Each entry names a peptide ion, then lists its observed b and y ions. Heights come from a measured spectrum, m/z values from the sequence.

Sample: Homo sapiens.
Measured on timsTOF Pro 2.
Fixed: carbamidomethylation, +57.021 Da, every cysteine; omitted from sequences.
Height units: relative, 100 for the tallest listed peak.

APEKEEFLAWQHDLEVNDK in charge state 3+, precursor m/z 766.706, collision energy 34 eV
(262.140, 72) [y2]
(298.140, 40) [b3]
(376.183, 39) [y3]
(475.251, 33) [y4]
(508.258, 98) [b9^2]
(549.265, 51) [y9^2]
(555.277, 48) [b5]
(601.298, 26) [b10^2]
(642.304, 66) [y10^2]
(677.823, 35) [y11^2]
(684.320, 31) [b6]
(717.378, 45) [y6]
(733.857, 44) [b12^2]
(734.365, 40) [y12^2]
(791.370, 59) [b13^2]
(807.899, 100) [y13^2]
(831.388, 6) [b7]
(832.405, 43) [y7]
(847.912, 45) [b14^2]
(912.434, 36) [b15^2]
(936.942, 50) [y15^2]
(944.472, 23) [b8]
(969.464, 25) [y8]
(1000.989, 54) [y16^2]
(1015.509, 26) [b9]
(1065.510, 26) [y17^2]
(1076.503, 31) [b18^2]
(1097.522, 11) [y9]
(1201.589, 65) [b10]
(1283.601, 37) [y10]

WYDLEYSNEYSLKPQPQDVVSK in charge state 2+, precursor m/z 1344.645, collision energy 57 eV
(350.150, 72) [b2]
(465.177, 100) [b3]
(707.304, 94) [b5]
(772.420, 44) [y7]
(997.531, 85) [y9]

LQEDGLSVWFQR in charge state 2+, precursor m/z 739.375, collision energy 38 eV
(371.193, 46) [b3]
(450.246, 38) [y3]
(486.219, 45) [b4]
(543.241, 21) [b5]
(636.325, 44) [y4]
(735.394, 45) [y5]
(822.426, 100) [y6]
(935.510, 43) [y7]
(992.531, 11) [y8]
(1107.558, 24) [y9]
(1236.601, 25) [y10]
(1364.659, 37) [y11]

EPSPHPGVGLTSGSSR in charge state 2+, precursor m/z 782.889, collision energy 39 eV
(548.246, 100) [b5]
(594.284, 100) [y6]
(764.390, 82) [y8]
(801.389, 79) [b8]
(920.480, 63) [y10]
(1017.532, 84) [y11]

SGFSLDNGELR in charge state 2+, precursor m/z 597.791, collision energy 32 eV
(288.203, 1) [y2]
(292.129, 27) [b3]
(379.161, 14) [b4]
(417.246, 19) [y3]
(474.267, 9) [y4]
(588.310, 35) [y5]
(703.337, 100) [y6]
(721.315, 21) [b7]
(816.421, 44) [y7]
(903.453, 50) [y8]
(1050.521, 13) [y9]

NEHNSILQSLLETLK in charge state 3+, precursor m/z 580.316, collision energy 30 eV
(260.197, 43) [y2]
(361.245, 46) [y3]
(381.152, 49) [b3]
(466.277, 39) [y8^2]
(468.730, 59) [b8^2]
(490.287, 35) [y4]
(495.195, 19) [b4]
(512.246, 43) [b9^2]
(582.227, 34) [b5]
(603.371, 65) [y5]
(695.311, 100) [b6]
(716.455, 26) [y6]
(803.487, 51) [y7]
(808.395, 43) [b7]
(931.546, 27) [y8]
(1023.485, 17) [b9]
(1044.630, 35) [y9]

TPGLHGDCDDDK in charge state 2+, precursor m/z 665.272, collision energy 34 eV
(652.224, 66) [y5]
(678.321, 58) [b7]
(767.251, 22) [y6]
(824.273, 39) [y7]
(961.332, 31) [y8]
(1068.405, 52) [b10]
(1131.437, 58) [y10]
(1183.432, 100) [b11]
(1228.490, 46) [y11]

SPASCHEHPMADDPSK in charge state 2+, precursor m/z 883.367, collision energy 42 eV
(331.198, 64) [y3]
(446.225, 58) [y4]
(632.289, 45) [y6]
(640.251, 96) [b6]
(769.293, 65) [b7]
(860.382, 45) [y8]
(906.352, 100) [b8]
(997.441, 32) [y9]
(1126.483, 58) [y10]
(1205.483, 73) [b11]
(1263.542, 62) [y11]
(1320.510, 83) [b12]
(1435.536, 82) [b13]

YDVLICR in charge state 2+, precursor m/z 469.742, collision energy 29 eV
(279.098, 39) [b2]
(448.234, 85) [y3]
(561.318, 100) [y4]
(660.386, 92) [y5]
(775.413, 18) [y6]

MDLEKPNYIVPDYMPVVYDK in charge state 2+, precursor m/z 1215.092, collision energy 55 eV
(360.159, 22) [b3]
(425.203, 30) [y3]
(489.201, 45) [b4]
(524.271, 22) [y4]
(617.296, 17) [b5]
(623.340, 26) [y5]
(720.393, 100) [y6]
(828.392, 21) [b7]
(851.433, 10) [y7]
(991.455, 22) [b8]
(1014.496, 16) [y8]
(1104.539, 33) [b9]
(1203.608, 38) [b10]
(1226.576, 8) [y10]
(1325.645, 12) [y11]
(1415.688, 19) [b12]

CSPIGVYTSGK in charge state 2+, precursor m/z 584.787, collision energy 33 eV
(458.207, 60) [b4]
(555.277, 57) [y5]
(614.297, 27) [b6]
(654.346, 76) [y6]
(711.367, 100) [y7]
(824.451, 42) [y8]
(878.408, 58) [b8]
(921.504, 67) [y9]

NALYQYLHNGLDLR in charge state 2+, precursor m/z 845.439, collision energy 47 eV
(288.203, 66) [y2]
(299.171, 100) [b3]
(462.235, 55) [b4]
(573.336, 44) [y5]
(687.378, 35) [y6]
(753.357, 54) [b6]
(824.437, 42) [y7]
(937.521, 36) [y8]
(1003.500, 48) [b8]
(1100.585, 46) [y9]
(1228.643, 48) [y10]
(1391.707, 7) [y11]

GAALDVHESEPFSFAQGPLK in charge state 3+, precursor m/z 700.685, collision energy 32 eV
(414.271, 40) [y4]
(497.771, 80) [y9^2]
(527.282, 49) [b6]
(542.330, 68) [y5]
(546.298, 73) [y10^2]
(553.759, 86) [b11^2]
(613.367, 98) [y6]
(627.293, 63) [b12^2]
(670.810, 74) [b13^2]
(760.435, 49) [y7]
(793.384, 28) [b8]
(847.467, 100) [y8]
(880.416, 79) [b9]
(894.434, 43) [y16^2]
(977.471, 65) [b19^2]
(986.494, 71) [y18^2]
(1009.458, 31) [b10]
(1091.588, 45) [y10]
(1436.706, 41) [y13]

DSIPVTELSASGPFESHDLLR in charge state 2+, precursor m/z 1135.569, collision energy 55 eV
(401.287, 100) [y3]
(413.203, 65) [b4]
(516.314, 47) [y4]
(613.319, 20) [b6]
(740.405, 39) [y6]
(742.362, 57) [b7]
(855.446, 51) [b8]
(942.478, 23) [b9]
(1016.516, 22) [y8]
(1157.568, 16) [b12]
(1170.590, 18) [y10]
(1257.622, 11) [y11]
(1415.691, 44) [y13]